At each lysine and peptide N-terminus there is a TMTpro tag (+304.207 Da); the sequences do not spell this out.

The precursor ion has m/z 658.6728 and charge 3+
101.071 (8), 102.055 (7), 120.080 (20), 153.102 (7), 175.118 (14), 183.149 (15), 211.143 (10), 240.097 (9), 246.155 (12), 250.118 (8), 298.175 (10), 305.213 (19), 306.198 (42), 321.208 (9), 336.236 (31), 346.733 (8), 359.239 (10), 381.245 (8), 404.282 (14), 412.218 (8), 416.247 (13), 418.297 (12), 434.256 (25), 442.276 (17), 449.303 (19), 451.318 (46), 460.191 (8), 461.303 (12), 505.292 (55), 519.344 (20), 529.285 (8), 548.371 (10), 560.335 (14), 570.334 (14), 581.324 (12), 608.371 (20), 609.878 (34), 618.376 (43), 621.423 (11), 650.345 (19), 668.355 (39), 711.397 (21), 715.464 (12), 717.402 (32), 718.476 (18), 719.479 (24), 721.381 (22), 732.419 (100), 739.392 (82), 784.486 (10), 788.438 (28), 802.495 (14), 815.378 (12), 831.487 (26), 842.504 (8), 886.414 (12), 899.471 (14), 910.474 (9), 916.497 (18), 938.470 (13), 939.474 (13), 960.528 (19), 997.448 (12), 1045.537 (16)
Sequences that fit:
1. EAINVEQAFQT(ph)IAR [99%]
Formula: C77[13C]7H138N21[15N]2O29P | Theoretical neutral mass: 1972.9944 Da | Backbone bonds with an ion: 11 of 13 | Measured neutral mass: 1972.997 Da | Order not shown by the fragments: F9-T11
Annotated peaks: 175.12 -> y1 | 246.16 -> y2 | 359.24 -> y3 | 815.38 -> y6 | 886.41 -> y7 | 434.26 -> b1 | 505.29 -> b2 | 618.38 -> b3 | 732.42 -> b4 | 831.49 -> b5 | 960.53 -> b6 | 442.28 -> y4-H3PO4 | 570.33 -> y5-H3PO4 | 717.40 -> y6-H3PO4 | 788.44 -> y7-H3PO4 | 916.50 -> y8-H3PO4 | 997.45 -> y8-NH3 | 1045.54 -> y9-H3PO4 | 101.07 -> immonium Q | 102.06 -> immonium E | 120.08 -> immonium F | 305.21 -> intact tag

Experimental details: Peptides were produced with trypsin as the protease. Note that fragmentation was by HCD.